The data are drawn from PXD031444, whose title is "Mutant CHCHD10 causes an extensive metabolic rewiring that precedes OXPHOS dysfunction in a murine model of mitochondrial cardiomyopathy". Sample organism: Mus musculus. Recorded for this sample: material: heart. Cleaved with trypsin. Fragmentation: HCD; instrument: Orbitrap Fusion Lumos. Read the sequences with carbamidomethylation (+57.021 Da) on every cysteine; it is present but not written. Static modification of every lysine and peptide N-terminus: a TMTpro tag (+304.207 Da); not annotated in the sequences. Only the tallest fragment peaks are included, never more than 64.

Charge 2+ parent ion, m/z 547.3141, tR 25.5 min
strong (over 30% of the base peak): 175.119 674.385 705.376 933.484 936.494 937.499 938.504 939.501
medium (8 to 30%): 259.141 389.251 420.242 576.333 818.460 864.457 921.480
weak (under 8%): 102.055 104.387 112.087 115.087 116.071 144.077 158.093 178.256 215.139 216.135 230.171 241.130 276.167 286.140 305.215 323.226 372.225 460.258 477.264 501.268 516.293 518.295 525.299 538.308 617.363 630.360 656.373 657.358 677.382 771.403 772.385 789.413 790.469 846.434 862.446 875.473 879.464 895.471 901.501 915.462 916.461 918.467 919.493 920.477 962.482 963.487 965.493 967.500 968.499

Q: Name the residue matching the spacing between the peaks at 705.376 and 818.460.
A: The spacing comes out at 113.084. That corresponds to leucine or isoleucine (L/I), residue mass 113.084.

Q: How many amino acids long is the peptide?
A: The peptide is 7 residues long.

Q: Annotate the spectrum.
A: 175.119 y1; 276.167 y2; 389.251 y3; 518.295 y4; 617.363 y5; 674.385 y6; 420.242 b1; 477.264 b2; 576.333 b3; 705.376 b4; 818.460 b5; 158.093 y1-NH3; 259.141 y2-NH3; 372.225 y3-NH3; 501.268 y4-NH3; 656.373 y6-H2O; 657.358 y6-NH3; 901.501 b6-H2O; 677.382 a4; 790.469 a5; 538.308 prec-H2O^2; 215.139 internal LT; 286.140 internal GVE; 102.055 immonium E; 112.087 immonium R-NH3; 305.215 whole tag

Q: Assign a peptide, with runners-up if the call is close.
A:
#1 DGVELTR - confident

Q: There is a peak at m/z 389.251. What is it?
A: The signal at m/z 389.251 is annotated y3: the last 3 residues (LTR), charge 1+.

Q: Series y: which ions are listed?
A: y1, y2, y3, y4, y5 and y6.

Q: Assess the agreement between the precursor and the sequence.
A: Compared with the calculated m/z (547.3123), the error amounts to +3.4 ppm.